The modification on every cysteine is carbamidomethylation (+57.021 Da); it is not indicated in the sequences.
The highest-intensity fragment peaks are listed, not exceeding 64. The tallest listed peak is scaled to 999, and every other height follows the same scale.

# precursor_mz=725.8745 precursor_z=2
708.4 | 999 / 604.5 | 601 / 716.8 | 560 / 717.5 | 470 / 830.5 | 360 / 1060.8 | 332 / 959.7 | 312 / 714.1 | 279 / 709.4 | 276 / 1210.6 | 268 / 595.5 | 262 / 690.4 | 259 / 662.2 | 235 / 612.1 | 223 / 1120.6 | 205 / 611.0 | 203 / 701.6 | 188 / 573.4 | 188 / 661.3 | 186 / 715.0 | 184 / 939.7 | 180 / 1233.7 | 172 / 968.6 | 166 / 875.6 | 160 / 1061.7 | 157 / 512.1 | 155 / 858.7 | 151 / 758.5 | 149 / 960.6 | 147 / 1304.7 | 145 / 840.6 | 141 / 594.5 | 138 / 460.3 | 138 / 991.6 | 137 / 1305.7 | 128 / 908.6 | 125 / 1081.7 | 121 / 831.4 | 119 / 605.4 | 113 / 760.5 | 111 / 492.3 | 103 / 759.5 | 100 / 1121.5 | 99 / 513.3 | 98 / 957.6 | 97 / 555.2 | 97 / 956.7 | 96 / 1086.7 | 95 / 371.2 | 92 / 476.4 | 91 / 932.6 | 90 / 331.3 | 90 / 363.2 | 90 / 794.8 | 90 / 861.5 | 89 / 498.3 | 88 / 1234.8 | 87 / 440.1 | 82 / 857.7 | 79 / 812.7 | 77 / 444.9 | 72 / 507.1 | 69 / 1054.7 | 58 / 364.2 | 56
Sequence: AGDFTEEKLELAK (prob. 0.99)
Mods: none
Precursor error: -0.5 ppm
Protein: Uncharacterized protein (NWMN_1187, A0A0H3KCG1)
Location: 340-352
Species: Staphylococcus aureus
Order not fixed by the main ion series: none
Ion assignments: {"331.3": "y3", "363.2": "a4", "460.3": "y4", "492.3": "b5", "573.4": "y5", "604.5": "y10^2+", "662.2": "y11^2+", "690.4": "y12^2+", "701.6": "y6", "716.8": "precursor-H2O^2+", "812.7": "y7-H2O", "830.5": "y7", "831.4": "y7 iso1", "861.5": "b8-NH3", "959.7": "y8", "960.6": "y8 iso1", "991.6": "b9", "1060.8": "y9", "1061.7": "y9 iso1", "1120.6": "b10", "1121.5": "b10 iso1", "1233.7": "b11", "1234.8": "b11 iso1", "1304.7": "b12", "1305.7": "b12 iso1"}

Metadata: Sample: Staphylococcus aureus subsp. aureus str. Newman. Experimental condition: strain: Newman; material: cells; medium: chemically defined medium without methionine; treatment: methionine addition after methionine deprivation; dose: 10 mM methionine. Digestion of the proteins employed trypsin. Low-resolution MS/MS; allow 0.5 m/z on fragment masses.